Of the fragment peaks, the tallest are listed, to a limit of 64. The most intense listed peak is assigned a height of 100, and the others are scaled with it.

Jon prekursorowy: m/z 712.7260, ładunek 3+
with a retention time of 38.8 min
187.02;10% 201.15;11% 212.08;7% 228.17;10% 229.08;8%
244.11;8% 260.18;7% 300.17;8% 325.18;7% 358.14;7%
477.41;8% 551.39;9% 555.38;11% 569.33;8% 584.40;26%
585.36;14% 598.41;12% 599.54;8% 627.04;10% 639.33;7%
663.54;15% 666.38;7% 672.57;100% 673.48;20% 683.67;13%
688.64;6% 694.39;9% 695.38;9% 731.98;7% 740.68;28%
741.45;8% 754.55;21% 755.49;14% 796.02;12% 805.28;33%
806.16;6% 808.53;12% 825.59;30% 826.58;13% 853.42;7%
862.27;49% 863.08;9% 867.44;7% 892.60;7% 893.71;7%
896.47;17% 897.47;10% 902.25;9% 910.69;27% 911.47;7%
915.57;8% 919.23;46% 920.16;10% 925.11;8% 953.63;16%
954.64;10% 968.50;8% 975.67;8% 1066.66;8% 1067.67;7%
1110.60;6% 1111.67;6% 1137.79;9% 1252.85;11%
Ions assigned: 260.18 y2 +LK, 584.40 y5 +PNL, 754.55 y7 +GL, 825.59 y8 +A, 953.63 y9 +K, 477.41 y9^2, 1066.66 y10 +L, 1137.79 y11 +A, 1252.85 y12 +D, 627.04 y12^2, 683.67 y13^2 +L, 740.68 y14^2 +N, 805.28 y15^2 +E, 862.27 y16^2 +N, 919.23 y17^2 +N, 975.67 y18^2 +L, 300.17 b3 +ADL, 808.53 y8-17, 796.02 y15-18^2, 639.33 b6-18, 867.44 b8-17, 187.02 b2 or y3^2, 569.33 y11^2 or y16-18^3, 585.36 y5 13C, 826.58 y8 13C, 954.64 y9 13C
Sequence: ADLNNENLDALKAGLPNLLK
Conf.: confident, 99%
Alternatives: n/a
Chemical formula: C93H158N26O31
Theoretical neutral mass: 2135.1586 Da
Error: -1.2 ppm
Intensity explained: 48%
Backbone bonds with an ion: 14 of 19
Neutral mass: 2135.156 Da

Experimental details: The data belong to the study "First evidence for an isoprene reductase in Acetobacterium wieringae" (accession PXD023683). An anaerobic enrichment culture dominated by Acetobacterium wieringae (with a minor Comamonas sp.) was grown on H2/bicarbonate with or without isoprene to find proteins involved in isoprene reduction to methylbutene. Label-free comparative metaproteomics of replicate cultures from both conditions was combined with metagenome-assembled genomes. Pooled cell aggregates bead-beaten, 30 kDa filter washed, FASP with DTT/iodoacetamide and trypsin; nanoLC C18 30 min gradient, Orbitrap Fusion Lumos positive ESI data-dependent acquisition, label-free. Sample details: organism: enrichment culture (Acetobacterium wieringae and Comamonas sp.); material: cells; medium: H2/bicarbonate minimal medium; treatment: no isoprene; time: 10 days. Digestion enzyme: trypsin. Acquired on Orbitrap Fusion Lumos with HCD. Expect fragment mass errors of up to 0.5 m/z.